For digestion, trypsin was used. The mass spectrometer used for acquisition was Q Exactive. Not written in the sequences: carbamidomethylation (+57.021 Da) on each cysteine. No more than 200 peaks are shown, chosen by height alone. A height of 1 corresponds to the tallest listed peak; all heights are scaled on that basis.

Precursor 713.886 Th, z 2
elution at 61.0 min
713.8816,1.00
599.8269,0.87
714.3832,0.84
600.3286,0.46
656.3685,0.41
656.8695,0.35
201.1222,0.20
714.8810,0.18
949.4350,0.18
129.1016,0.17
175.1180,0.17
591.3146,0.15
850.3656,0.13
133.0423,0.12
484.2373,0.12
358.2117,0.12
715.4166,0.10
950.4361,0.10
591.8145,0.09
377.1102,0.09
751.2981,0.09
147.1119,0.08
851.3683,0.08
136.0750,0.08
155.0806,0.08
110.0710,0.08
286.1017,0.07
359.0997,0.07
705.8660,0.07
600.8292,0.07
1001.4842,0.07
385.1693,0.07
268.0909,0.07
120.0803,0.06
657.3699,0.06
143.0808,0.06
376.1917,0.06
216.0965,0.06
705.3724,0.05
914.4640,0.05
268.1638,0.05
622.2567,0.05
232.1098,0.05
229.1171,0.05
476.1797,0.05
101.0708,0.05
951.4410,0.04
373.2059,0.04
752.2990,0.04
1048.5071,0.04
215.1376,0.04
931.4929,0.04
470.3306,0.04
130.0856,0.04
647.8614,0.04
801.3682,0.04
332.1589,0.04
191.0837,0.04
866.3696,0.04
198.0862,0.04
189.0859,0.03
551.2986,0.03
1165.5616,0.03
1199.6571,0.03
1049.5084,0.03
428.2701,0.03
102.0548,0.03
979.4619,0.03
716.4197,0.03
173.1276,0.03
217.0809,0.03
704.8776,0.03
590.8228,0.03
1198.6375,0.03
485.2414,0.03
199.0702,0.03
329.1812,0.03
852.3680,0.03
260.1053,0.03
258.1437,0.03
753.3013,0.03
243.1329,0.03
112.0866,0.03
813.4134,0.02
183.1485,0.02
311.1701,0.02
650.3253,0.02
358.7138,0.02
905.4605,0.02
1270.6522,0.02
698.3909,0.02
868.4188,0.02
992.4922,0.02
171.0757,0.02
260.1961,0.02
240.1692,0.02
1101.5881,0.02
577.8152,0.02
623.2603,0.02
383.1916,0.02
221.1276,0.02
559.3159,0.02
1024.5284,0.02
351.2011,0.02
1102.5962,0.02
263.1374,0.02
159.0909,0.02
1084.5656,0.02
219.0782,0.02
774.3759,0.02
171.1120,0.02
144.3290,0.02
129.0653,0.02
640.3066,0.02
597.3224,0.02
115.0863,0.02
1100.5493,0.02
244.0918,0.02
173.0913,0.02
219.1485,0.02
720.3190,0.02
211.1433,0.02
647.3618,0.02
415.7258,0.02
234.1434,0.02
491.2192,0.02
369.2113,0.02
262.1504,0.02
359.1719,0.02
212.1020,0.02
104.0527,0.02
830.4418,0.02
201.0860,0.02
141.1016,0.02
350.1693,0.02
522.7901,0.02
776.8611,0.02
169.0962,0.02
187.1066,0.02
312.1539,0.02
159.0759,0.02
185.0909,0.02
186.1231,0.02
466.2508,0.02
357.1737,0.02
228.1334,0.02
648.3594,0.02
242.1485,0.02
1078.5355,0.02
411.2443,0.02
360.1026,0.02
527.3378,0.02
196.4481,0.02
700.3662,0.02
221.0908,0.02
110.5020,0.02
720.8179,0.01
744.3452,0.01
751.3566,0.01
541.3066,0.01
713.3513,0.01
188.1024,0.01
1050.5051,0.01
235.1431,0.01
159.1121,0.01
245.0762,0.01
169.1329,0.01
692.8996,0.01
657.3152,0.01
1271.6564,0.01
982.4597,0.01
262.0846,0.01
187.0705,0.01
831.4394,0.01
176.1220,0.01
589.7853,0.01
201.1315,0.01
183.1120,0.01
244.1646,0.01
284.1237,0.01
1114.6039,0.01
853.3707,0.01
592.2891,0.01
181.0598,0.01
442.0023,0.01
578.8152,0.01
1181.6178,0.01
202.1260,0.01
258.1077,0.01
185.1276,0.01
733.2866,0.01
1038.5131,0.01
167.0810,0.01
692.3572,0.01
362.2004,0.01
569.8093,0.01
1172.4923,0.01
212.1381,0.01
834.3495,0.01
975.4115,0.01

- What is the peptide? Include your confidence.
  DIPGLTDSTVPRR (99%)

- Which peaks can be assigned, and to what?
  175.1180 [y1], 428.2701 [y3], 527.3378 [y4], 358.2117 [y6++], 830.4418 [y7], 415.7258 [y7++], 931.4929 [y8], 466.2508 [y8++], 522.7901 [y9++], 1101.5881 [y10], 551.2986 [y10++], 1198.6375 [y11], 599.8269 [y11++], 656.3685 [y12++], 229.1171 [b2], 383.1916 [b4], 597.3224 [b6], 411.2443 [y3-NH3], 698.3909 [y6-NH3], 813.4134 [y7-NH3], 914.4640 [y8-NH3], 1084.5656 [y10-NH3], 1181.6178 [y11-NH3], 590.8228 [y11-H2O++], 591.3146 [y11-NH3++], 647.3618 [y12-H2O++], 647.8614 [y12-NH3++], 1078.5355 [b11-H2O], 201.1222 [a2], 704.8776 [prec-H2O++], 705.3724 [prec-NH3++], 713.8816 [prec++], 155.0806 [internal-PG], 171.0757 [internal-ST-H2O], 171.1120 [internal-GL], 183.1485 [internal-IP-CO], 189.0859 [internal-ST], 199.0702 [internal-TD-H2O], 211.1433 [internal-IP], 215.1376 [internal-LT], 217.0809 [internal-TD], 268.1638 [internal-IPG], 369.2113 [internal-PGLT], 484.2373 [internal-PGLTD], 112.0866 [Imm-R-NH3], 176.1220 [y1 isotope], 202.1260 [a2 isotope], 358.7138 [y6++ isotope], 485.2414 [internal-PGLTD isotope], 591.8145 [y11-NH3++ isotope], 600.3286 [y11++ isotope], 600.8292 [y11++ 2nd isotope], 648.3594 [y12-NH3++ isotope], 656.8695 [y12++ isotope], 657.3699 [y12++ 2nd isotope], 714.3832 [prec++ isotope], 714.8810 [prec++ 2nd isotope], 831.4394 [y7 isotope], 1102.5962 [y10 isotope]